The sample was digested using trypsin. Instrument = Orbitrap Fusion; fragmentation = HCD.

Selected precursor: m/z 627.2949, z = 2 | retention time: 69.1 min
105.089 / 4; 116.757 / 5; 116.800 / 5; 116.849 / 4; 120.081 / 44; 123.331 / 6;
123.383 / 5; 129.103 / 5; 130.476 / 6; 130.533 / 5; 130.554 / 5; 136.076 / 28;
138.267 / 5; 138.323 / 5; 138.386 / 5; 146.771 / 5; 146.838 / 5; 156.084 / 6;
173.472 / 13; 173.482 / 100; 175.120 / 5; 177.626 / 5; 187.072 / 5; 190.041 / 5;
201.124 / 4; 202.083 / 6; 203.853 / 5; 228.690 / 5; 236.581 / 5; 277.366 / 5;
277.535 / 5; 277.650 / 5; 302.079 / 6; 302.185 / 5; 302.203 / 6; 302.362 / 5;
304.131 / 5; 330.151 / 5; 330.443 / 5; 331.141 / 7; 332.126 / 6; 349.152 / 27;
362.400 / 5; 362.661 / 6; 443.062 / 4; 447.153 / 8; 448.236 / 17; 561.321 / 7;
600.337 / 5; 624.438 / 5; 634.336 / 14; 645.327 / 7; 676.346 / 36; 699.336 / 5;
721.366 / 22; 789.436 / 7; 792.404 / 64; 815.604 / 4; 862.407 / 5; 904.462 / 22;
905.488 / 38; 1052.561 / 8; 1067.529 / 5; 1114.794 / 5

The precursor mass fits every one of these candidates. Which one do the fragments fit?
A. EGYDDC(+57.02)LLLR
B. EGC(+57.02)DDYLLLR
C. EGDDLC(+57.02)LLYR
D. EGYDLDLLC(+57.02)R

Select D (EGYDLDLLC(+57.02)R).

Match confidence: almost certain, 99%
Assigned peaks:
- y5, 676.346
- immonium Y, 136.076
- y7, 904.462
- y3, 448.236
- b4-H2O, 447.153
- y4, 561.321
- y6, 789.436
- b3-H2O, 332.126
- y1, 175.120
- b2, 187.072
- y8, 1067.529
Probable second peptide in the scan: NSFIASFTNPR/2 at m/z 627.32, with b2 202.083, b3 349.152, y5 634.336, y6 721.366, y7 792.404, y8 905.488, y9 1052.561